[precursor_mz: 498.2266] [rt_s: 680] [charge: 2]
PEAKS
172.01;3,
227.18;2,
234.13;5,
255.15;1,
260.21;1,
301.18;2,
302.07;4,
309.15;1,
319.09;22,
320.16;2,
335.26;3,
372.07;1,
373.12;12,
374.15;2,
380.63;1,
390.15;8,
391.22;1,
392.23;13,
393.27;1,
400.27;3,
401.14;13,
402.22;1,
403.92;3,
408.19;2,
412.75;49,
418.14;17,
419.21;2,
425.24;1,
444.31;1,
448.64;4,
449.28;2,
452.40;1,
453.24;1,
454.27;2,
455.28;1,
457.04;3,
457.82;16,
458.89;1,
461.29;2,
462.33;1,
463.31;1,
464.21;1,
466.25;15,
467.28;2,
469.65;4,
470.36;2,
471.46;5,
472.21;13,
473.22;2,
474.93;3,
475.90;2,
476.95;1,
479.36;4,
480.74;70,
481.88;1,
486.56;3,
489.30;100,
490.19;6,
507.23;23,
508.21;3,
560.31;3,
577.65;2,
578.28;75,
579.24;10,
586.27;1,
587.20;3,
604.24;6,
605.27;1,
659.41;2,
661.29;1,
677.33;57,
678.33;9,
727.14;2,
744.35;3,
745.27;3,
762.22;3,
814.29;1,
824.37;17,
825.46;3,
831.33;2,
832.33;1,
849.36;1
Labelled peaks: 234.13 (y2) | 335.26 (y3) | 392.23 (y4) | 507.23 (y5) | 578.28 (y6) | 677.33 (y7) | 824.37 (y8) | 412.75 (y8(2+)) | 172.01 (b2) | 319.09 (b3) | 418.14 (b4) | 604.24 (b6) | 762.22 (b8) | 560.31 (y6-H2O) | 302.07 (b3-NH3) | 400.27 (b4-H2O) | 401.14 (b4-NH3) | 472.21 (b5-NH3) | 587.20 (b6-NH3) | 744.35 (b8-H2O) | 390.15 (a4) | 489.30 (p-H2O(2+)) | 393.27 (y4 iso1) | 402.22 (b4-NH3 iso1) | 419.21 (b4 iso1) | 473.22 (b5-NH3 iso1) | 508.21 (y5 iso1) | 579.24 (y6 iso1) | 605.27 (b6 iso1) | 678.33 (y7 iso1) | 825.46 (y8 iso1)
ID: GNM(ox)VAN(deam)GTSK, very strong, 99%
Mods: oxidation on M3 and deamidation on N6
Chemical formula: C38H66N12O17S
Calculated mass: 994.4390 Da
Error: -0.3 ppm
Intensity explained: 70%
Bond coverage: 7 of 9
Protein's organism: Clostridioides difficile
Order taken from the database: G1-N2, S9-K10

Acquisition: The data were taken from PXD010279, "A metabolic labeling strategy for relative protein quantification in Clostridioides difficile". Biological source: Clostridioides difficile 630. Cytosolic protein from sonicated cells, 14N sample mixed 1:1 with 15N heavy standard, SDS-PAGE with 10 gel slices, in-gel trypsin digestion, iRT peptides; nanoLC C18 80 min gradient, LTQ Orbitrap Velos Pro, top-20 DDA. The sample: strain: 630Δerm; material: cells; extract: cytosolic protein fraction; medium: brain heart infusion (BHI) complex medium; time: early stationary phase; internal standard: 15N-labelled cells grown on 15N-CDCM. The peptides come from proteins digested with trypsin. MS/MS on LTQ Orbitrap Velos, fragmentation by CID. Fragments were measured at unit resolution, so match them within 0.5 m/z.